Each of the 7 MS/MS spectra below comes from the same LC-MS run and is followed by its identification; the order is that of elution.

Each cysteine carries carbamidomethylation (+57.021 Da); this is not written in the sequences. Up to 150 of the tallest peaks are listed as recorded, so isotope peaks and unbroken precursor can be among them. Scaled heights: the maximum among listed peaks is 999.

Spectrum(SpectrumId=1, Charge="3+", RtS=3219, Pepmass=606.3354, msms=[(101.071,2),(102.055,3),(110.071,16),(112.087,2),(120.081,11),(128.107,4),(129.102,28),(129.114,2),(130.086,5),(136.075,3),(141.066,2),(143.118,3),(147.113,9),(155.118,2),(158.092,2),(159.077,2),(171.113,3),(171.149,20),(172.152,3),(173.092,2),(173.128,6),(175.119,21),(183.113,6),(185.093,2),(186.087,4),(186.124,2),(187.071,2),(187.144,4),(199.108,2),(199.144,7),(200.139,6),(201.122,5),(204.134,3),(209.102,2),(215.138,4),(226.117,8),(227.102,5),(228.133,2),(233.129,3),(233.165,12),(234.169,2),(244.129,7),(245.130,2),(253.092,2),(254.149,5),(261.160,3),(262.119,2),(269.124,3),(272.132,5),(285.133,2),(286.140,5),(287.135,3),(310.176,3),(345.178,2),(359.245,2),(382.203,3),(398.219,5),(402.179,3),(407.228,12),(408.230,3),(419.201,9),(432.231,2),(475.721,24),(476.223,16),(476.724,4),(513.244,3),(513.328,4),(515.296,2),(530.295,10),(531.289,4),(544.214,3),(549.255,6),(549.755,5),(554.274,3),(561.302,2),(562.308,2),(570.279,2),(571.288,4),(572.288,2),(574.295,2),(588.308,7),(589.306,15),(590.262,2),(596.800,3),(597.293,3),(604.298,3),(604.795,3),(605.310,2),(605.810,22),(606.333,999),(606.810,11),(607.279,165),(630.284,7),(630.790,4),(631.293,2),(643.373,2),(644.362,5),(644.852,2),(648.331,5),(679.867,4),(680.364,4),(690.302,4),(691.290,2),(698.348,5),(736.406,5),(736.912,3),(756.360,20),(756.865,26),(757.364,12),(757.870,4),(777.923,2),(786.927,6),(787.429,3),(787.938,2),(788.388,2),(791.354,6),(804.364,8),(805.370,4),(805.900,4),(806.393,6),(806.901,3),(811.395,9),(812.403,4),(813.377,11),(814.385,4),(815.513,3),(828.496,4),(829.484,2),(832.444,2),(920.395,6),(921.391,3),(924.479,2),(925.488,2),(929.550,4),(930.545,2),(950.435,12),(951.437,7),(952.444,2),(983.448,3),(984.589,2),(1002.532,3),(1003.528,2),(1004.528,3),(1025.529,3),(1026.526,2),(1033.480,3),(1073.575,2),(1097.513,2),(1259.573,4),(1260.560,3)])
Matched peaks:
147.113,y1 +K
204.134,y2 +G
530.295,y6
643.373,y7 +L
828.496,y9 +GK
929.550,y10 +T
679.867,y15 2+
736.406,y16 2+ +L
786.927,y17 2+ +T
244.129,b2 +DK
345.178,b3 +T
173.092,b3 2+
788.388,b8
129.102,y1-H2O
130.086,y1-NH3
186.124,y2-H2O
777.923,y17-H2O 2+
226.117,b2-H2O
227.102,b2-NH3
245.130,b2 isotope
680.364,y15 2+ isotope
736.912,y16 2+ isotope
787.429,y17 2+ isotope
787.938,y17 2+ 2nd isotope
930.545,y10 isotope
Top candidate: DKTLASGDVTGKLPAGTGK picked at isotope +1 [good, 90%]
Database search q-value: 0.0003; Protein: Peptidase (RL2052, Q1MHL9); Organism: Rhizobium johnstonii; Order not shown by the fragments: D1-K2, A5-D8, G11-K12, P14-T17

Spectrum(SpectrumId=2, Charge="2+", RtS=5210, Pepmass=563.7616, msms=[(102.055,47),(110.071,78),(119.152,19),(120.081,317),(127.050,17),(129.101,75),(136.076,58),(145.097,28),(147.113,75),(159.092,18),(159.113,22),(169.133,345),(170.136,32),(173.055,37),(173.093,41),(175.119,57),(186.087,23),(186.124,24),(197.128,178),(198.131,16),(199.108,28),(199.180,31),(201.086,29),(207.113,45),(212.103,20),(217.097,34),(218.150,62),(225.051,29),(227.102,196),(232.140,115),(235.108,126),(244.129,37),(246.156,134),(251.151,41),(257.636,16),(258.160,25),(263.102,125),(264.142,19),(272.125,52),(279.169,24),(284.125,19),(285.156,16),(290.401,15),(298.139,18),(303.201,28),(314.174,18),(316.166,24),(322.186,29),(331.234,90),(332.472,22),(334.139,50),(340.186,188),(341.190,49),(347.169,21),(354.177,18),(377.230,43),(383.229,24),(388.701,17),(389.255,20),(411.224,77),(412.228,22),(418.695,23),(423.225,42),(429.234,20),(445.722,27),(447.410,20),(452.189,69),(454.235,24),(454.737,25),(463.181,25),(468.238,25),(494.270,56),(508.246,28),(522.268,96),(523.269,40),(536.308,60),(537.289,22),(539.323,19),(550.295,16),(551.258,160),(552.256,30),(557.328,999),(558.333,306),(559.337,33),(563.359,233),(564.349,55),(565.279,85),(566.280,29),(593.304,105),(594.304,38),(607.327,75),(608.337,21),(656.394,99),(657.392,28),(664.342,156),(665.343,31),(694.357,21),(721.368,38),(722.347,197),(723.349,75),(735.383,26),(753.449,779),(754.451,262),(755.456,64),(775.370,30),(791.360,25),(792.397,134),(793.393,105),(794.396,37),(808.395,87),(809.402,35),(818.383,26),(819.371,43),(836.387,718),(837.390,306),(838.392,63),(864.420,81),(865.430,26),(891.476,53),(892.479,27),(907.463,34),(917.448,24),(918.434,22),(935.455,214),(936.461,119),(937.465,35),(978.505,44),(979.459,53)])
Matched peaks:
175.119,y1 +R
232.140,y2 +G
347.169,y3 +N(deam)
551.258,y5 +GF
664.342,y6 +L
864.420,y8 +AE
979.459,y9 +D
263.102,b2 +FD
334.139,b3 +A
463.181,b4 +E
775.370,y7-H2O
235.108,a2
102.055,imm(E)
120.081,imm(F)
665.343,y6 isotope
865.430,y8 isotope
Top candidate: FDAELGFN(deam)GR [good, 95%]
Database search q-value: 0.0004; Order not shown by the fragments: G6-F7

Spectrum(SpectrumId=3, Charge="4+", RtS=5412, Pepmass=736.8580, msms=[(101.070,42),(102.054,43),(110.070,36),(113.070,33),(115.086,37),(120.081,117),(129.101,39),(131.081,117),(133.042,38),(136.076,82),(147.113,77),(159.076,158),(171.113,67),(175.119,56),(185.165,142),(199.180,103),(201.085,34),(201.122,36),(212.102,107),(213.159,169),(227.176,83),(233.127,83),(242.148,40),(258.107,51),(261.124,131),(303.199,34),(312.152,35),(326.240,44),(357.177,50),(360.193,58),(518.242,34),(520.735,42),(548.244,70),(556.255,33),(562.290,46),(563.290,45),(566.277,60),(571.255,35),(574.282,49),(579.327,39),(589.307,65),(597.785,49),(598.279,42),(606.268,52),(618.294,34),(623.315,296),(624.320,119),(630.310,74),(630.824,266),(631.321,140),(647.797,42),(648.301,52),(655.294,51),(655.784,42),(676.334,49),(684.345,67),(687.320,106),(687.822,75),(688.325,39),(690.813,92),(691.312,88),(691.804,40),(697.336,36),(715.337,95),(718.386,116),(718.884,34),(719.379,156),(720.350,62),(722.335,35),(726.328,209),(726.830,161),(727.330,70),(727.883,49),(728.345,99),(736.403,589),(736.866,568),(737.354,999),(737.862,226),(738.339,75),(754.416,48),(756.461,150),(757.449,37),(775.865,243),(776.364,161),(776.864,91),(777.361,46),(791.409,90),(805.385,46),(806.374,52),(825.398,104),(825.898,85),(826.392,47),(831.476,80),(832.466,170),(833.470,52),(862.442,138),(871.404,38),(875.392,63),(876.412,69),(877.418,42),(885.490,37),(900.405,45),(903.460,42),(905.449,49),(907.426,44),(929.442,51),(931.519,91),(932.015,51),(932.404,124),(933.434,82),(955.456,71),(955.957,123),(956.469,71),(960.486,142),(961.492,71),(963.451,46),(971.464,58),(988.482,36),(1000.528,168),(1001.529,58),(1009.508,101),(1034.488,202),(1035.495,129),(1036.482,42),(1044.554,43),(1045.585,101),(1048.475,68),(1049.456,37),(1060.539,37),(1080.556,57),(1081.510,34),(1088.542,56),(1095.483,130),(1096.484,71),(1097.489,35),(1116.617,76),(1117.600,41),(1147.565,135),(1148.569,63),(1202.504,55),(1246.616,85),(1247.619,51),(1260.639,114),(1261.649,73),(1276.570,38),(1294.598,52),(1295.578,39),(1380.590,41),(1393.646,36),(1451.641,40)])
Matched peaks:
175.119,y1 +R
623.315,y5
875.392,y7 +HD
932.404,y8 +G
1095.483,y9 +Y
548.244,y9 2+
597.785,y10 2+ +V
655.294,y11 2+ +D
690.813,y12 2+ +A
1451.641,y13 +A
726.328,y13 2+
775.865,y14 2+ +V
825.398,y15 2+ +V
955.456,y17 2+ +PY
1147.565,y20 2+ +RVE
159.076,b2 +AS
806.374,b7
905.449,b8 +V
1034.488,b9 +E
566.277,b10 2+ +P
1294.598,b11 +Y
647.797,b11 2+
697.336,b12 2+ +V
212.102,b3-H2O
131.081,a2
242.148,int. VAA
258.107,int. AAD
357.177,int. VAAD
360.193,int. PYV
101.070,imm(Q)
102.054,imm(E)
110.070,imm(H)
136.076,imm(Y)
624.320,y5 isotope
648.301,b11 2+ isotope
691.312,y12 2+ isotope
726.830,y13 2+ isotope
727.330,y13 2+ 2nd isotope
776.364,y14 2+ isotope
776.864,y14 2+ 2nd isotope
777.361,y14 2+ 3rd isotope
825.898,y15 2+ isotope
955.957,y17 2+ isotope
1035.495,b9 isotope
1096.484,y9 isotope
1097.489,y9 2nd isotope
Top candidate: ASAEQYRVEPYVVAADVYGHDPYTSR picked at isotope +1 [firm, 99%]
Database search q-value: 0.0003; Order not shown by the fragments: A1-S2, A3-Y6, H20-D21, P22-S25

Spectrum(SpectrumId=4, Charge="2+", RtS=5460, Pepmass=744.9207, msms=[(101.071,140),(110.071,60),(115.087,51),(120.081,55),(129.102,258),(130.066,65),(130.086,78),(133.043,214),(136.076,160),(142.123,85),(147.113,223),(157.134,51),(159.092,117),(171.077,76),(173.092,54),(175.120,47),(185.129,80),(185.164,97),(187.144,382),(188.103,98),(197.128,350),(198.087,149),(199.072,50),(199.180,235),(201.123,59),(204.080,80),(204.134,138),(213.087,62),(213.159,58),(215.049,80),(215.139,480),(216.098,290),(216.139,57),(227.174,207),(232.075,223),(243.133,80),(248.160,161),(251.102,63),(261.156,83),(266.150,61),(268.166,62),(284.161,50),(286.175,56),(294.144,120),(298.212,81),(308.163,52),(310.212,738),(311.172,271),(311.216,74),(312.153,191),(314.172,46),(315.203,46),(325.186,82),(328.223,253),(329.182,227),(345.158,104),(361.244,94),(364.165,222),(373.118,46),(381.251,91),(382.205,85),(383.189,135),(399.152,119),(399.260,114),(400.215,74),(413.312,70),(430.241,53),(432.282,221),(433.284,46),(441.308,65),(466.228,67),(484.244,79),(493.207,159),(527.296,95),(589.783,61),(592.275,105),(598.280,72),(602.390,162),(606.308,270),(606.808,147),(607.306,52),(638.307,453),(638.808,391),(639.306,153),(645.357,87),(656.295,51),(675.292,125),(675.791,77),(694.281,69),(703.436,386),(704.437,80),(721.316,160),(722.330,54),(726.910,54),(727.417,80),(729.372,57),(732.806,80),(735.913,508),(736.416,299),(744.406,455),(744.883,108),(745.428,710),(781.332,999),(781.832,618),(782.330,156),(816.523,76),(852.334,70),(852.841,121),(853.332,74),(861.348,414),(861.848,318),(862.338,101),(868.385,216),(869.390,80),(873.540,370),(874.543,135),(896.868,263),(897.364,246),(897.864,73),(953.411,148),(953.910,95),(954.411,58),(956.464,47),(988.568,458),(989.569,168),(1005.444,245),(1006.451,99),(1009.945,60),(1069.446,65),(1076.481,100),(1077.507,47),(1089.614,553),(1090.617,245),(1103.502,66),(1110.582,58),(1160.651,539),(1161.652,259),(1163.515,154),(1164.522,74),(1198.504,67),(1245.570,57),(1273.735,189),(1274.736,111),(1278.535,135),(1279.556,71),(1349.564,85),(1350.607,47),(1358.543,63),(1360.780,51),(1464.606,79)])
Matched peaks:
147.113,y1 +K
248.160,y2 +T
361.244,y3 +L
432.282,y4 +A
602.390,y6 +GI
703.436,y7 +T
816.523,y8 +I
873.540,y9 +G
988.568,y10 +N(deam)
1089.614,y11 +T
1160.651,y12 +A
1273.735,y13 +I
216.098,b2 +QS
329.182,b3 +I
400.215,b4 +A
129.102,y1-H2O
130.086,y1-NH3
198.087,b2-H2O
199.072,b2-NH3
311.172,b3-H2O
312.153,b3-NH3
382.205,b4-H2O
383.189,b4-NH3
484.244,b5-NH3
598.280,b6-H2O
656.295,b7-NH3
1110.582,b12-H2O
101.071,a1
188.103,a2
735.913,precursor-H2O 2+
268.166,int. IAT-H2O
286.175,int. IAT
298.212,int. IAL
399.260,int. IALT
433.284,y4 isotope
704.437,y7 isotope
736.416,precursor-H2O 2+ isotope
874.543,y9 isotope
989.569,y10 isotope
1090.617,y11 isotope
1161.652,y12 isotope
1274.736,y13 isotope
Top candidate: QSIATN(deam)GITGIALTK [firm, 99%]
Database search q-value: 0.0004; Order not shown by the fragments: Q1-S2, G10-I11

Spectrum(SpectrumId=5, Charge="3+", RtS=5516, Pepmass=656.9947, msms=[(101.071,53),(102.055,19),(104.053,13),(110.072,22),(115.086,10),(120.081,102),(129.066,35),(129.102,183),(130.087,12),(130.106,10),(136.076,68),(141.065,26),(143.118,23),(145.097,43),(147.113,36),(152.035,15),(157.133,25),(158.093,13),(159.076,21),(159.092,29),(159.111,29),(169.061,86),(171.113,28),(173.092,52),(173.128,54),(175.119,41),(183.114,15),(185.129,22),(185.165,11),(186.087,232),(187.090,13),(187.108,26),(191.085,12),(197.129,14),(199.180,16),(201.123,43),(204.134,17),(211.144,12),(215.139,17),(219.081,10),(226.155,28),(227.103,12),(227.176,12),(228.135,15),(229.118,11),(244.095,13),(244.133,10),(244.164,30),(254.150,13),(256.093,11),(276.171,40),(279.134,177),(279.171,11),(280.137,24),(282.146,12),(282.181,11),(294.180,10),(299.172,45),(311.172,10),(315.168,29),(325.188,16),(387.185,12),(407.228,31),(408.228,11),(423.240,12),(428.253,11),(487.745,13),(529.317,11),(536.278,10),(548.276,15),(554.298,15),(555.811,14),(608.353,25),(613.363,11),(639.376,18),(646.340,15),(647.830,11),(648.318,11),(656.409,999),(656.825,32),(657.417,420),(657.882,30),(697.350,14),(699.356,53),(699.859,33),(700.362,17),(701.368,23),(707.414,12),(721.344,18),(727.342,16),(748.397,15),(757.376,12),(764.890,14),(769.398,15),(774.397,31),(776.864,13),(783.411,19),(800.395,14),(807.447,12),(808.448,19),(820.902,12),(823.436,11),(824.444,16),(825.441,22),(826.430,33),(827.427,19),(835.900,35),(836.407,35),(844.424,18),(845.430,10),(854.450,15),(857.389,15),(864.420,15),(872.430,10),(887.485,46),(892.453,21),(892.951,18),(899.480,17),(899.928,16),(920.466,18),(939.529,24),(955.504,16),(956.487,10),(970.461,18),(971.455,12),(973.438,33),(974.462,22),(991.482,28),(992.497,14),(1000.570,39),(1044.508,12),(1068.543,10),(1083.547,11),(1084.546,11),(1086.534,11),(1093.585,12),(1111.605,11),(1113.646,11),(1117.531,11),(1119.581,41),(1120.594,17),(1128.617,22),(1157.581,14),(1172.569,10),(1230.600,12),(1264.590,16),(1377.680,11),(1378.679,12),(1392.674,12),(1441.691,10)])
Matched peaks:
279.134,y2 +PY
407.228,y3 +K
554.298,y4 +F
701.368,y5 +F
1044.508,y8 +DDL
1172.569,y9 +Q
699.356,y11 2+ +PK
800.395,y13 2+ +SD
835.900,y14 2+ +A
892.453,y15 2+ +L
956.487,y16 2+ +Q
186.087,b2 +GQ
299.172,b3 +L
169.061,b2-NH3
282.146,b3-NH3
158.093,a2
387.185,int. LASD
408.228,int. LFF
423.240,int. FFK
697.350,int. PKQDDL
101.071,imm(Q)
120.081,imm(F)
136.076,imm(Y)
187.090,b2 isotope
280.137,y2 isotope
699.859,y11 2+ isotope
700.362,y11 2+ 2nd isotope
836.407,y14 2+ isotope
892.951,y15 2+ isotope
Top candidate: GQLASDPKQDDLFFKPY [firm, 99%]
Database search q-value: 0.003; Order not shown by the fragments: S5-D6, P7-K8, D10-L12, P16-Y17

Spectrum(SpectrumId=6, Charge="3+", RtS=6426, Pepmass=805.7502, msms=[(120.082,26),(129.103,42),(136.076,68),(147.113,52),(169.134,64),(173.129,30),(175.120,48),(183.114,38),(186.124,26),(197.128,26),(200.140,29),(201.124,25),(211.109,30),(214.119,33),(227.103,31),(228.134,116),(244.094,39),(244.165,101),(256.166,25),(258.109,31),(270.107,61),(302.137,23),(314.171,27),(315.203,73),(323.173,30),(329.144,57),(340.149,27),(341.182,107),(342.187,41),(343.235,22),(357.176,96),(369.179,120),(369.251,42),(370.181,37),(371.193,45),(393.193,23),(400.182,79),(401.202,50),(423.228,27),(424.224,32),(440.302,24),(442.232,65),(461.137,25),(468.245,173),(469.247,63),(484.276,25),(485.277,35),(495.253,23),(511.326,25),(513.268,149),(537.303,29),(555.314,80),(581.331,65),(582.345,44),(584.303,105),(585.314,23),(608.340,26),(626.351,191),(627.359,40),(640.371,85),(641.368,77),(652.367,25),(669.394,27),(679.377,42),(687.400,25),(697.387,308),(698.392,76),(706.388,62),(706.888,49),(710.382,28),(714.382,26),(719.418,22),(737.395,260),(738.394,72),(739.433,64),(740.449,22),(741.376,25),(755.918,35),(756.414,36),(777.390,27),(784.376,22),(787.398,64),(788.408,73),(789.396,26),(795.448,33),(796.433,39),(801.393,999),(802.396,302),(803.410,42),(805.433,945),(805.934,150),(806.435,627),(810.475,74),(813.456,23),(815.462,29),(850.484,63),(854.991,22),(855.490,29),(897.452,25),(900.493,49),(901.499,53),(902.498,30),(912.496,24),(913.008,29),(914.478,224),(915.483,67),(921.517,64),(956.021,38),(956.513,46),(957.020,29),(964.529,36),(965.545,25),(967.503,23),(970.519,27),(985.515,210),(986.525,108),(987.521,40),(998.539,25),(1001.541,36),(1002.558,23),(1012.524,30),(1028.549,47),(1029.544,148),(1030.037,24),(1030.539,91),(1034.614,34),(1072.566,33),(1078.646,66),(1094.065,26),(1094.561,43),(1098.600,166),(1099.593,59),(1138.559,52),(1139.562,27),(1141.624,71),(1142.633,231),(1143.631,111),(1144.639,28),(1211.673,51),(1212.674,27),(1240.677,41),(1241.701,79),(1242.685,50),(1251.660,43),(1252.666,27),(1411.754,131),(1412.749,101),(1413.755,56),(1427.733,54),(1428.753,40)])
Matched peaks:
147.113,y1 +K
343.235,y3 +PV
687.400,y6 +MGR
815.462,y7 +Q
1001.541,y8 +W
1072.566,y9 +A
1411.754,y12 +PEL
706.388,y12 2+
755.918,y13 2+ +V
854.991,y15 2+ +VV
912.496,y16 2+ +D
956.021,y17 2+ +S
1029.544,y18 2+ +M(ox)
1094.065,y19 2+ +E
228.134,b2 +LN
357.176,b3 +E
129.103,y1-H2O
697.387,y12-H2O 2+
796.433,y14-H2O 2+
211.109,b2-NH3
340.149,b3-NH3
200.140,a2
706.888,y12 2+ isotope
756.414,y13 2+ isotope
855.490,y15 2+ isotope
1030.037,y18 2+ isotope
1094.561,y19 2+ isotope
1412.749,y12 isotope
1413.755,y12 2nd isotope
Top candidate: LNEM(ox)SDVVVPELAWQMGRPVK picked at isotope +1 [firm, 99%]
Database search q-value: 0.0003; Order not shown by the fragments: L1-N2, P10-L12, M16-R18, P19-V20

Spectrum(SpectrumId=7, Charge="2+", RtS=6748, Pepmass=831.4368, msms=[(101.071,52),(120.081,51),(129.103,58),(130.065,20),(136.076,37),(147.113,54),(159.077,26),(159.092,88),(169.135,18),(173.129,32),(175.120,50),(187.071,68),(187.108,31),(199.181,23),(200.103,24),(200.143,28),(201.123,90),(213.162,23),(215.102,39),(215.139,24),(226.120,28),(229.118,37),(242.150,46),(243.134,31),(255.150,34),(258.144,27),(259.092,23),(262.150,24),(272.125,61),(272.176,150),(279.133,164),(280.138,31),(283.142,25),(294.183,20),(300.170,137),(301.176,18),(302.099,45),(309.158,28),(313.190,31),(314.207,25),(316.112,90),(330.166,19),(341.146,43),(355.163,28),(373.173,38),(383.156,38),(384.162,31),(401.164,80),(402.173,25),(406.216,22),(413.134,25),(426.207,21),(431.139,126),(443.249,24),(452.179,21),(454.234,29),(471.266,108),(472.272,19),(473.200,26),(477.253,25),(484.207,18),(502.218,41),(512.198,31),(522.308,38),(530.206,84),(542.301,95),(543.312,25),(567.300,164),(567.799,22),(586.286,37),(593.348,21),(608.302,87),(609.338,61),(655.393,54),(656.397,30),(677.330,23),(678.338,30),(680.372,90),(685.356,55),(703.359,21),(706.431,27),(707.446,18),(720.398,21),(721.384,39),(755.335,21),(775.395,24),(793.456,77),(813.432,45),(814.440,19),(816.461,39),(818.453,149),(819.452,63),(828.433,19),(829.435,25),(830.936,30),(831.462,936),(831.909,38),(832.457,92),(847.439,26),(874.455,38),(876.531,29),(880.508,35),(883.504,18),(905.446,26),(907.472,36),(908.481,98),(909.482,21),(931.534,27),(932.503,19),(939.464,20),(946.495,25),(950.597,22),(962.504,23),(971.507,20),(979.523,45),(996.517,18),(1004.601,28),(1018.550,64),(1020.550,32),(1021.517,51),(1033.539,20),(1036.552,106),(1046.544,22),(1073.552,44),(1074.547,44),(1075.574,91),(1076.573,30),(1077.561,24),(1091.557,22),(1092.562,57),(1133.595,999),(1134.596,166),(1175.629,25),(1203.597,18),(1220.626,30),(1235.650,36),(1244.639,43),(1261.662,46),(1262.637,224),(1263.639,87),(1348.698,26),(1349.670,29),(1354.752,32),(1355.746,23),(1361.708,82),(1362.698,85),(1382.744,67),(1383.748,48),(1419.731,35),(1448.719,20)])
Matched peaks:
175.120,y1 +R
471.266,y4 +PQA
542.301,y5 +A
655.393,y6 +L
818.453,y7 +Y
931.534,y8 +I
1133.595,y10 +DS
567.300,y10 2+
1262.637,y11 +E
1361.708,y12 +V
300.170,b2 +WL
454.234,y4-NH3
1244.639,y11-H2O
272.176,a2
830.936,precursor 2+
101.071,imm(Q)
136.076,imm(Y)
159.092,imm(W)
301.176,b2 isotope
472.272,y4 isotope
567.799,y10 2+ isotope
656.397,y6 isotope
819.452,y7 isotope
1134.596,y10 isotope
1263.639,y11 isotope
Top candidate: WLVEDSIYLAPQAR picked at isotope +1 [firm, 99%]
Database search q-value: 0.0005; Order not shown by the fragments: W1-L2, D5-S6, P11-A13

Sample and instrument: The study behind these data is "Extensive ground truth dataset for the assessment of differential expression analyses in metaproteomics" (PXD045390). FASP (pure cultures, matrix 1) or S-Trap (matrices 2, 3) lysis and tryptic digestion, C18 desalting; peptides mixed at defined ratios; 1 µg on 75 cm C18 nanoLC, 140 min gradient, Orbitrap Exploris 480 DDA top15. Digestion of the proteins employed trypsin. Fragmentation by HCD; spectra measured on Orbitrap Exploris 480.